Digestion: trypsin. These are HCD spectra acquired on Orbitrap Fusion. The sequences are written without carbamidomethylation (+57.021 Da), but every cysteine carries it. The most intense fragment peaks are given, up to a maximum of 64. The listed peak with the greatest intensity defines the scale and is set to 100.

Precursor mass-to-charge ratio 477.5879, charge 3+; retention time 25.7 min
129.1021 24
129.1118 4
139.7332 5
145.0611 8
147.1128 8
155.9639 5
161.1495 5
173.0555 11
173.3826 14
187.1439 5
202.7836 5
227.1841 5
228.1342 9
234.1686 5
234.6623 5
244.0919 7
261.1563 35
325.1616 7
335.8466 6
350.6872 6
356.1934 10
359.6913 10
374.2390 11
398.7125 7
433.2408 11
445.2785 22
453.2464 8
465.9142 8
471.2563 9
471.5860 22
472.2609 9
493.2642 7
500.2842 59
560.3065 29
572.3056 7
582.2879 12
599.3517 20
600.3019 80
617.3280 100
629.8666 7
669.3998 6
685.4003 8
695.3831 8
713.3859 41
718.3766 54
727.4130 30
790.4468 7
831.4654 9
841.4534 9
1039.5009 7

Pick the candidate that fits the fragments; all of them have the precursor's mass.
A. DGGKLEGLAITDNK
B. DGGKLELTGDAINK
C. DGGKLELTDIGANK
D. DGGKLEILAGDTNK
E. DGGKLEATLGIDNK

It's B: DGGKLELTGDAINK. Matched b and y ion counts: 7 for A, 13 for B, 10 for C, 9 for D and 6 for E.

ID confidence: secure, 99%
Ion assignments:
129.1021: y1-H2O
145.0611: a2
147.1128: y1
173.0555: b2
228.1342: IN internal
244.0919: GDA internal
261.1563: y2
350.6872: y7-H2O^2
359.6913: y7^2
374.2390: y3
398.7125: b8-H2O^2
445.2785: y4
453.2464: b5-H2O
471.2563: b5
471.5860: prec-H2O^3
560.3065: y5
572.3056: a6
582.2879: b6-H2O
600.3019: b6
617.3280: y6
713.3859: b7
718.3766: y7
831.4654: y8
1039.5009: b11-H2O